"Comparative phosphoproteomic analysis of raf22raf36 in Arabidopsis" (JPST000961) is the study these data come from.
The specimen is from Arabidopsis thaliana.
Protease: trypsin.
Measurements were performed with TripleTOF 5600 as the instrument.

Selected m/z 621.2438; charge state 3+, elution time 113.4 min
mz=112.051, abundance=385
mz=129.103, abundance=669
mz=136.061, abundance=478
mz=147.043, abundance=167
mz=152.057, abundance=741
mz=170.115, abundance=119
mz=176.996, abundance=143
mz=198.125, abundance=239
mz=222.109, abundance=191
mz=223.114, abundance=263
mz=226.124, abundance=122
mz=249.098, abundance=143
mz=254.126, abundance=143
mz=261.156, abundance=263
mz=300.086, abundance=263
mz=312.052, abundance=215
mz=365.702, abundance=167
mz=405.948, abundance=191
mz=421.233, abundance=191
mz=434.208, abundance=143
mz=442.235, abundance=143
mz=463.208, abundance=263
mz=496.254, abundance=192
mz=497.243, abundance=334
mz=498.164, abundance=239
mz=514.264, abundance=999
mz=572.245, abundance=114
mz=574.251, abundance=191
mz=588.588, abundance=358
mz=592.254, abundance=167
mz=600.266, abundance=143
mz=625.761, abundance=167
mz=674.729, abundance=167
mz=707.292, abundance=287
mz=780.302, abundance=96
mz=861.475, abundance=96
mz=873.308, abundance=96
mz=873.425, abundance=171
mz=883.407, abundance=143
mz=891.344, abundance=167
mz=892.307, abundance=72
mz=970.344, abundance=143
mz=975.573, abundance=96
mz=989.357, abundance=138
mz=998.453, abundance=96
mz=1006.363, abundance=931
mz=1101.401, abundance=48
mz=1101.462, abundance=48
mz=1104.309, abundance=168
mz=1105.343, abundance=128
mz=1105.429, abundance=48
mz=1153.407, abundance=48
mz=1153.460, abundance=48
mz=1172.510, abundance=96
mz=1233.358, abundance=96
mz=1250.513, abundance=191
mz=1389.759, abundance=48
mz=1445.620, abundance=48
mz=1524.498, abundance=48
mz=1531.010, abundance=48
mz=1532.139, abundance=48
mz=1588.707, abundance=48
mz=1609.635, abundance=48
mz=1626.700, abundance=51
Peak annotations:
129.103: y1-H2O
261.156: y2
463.208: y4
496.254: b5-H2O
497.243: b5-NH3
514.264: b5
574.251: y5-H2O
588.588: parent-H3PO4(3+)
592.254: y5
674.729: y11(2+)
707.292: y6
873.425: b8
891.344: y8-H3PO4
1006.363: y9-H3PO4
1153.407: y10-H3PO4
Proposed peptide: SSKPNPFDS[Phospho]DDESDNK (near certain)
PTMs: phosphorylation on S9
Chemical formula: C72H109N20O36P
Cleavages seen: 6 of 15
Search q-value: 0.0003
Residues whose order the peaks leave open: S1-N5, P6-D8, S9-D10, S13-D14, N15-K16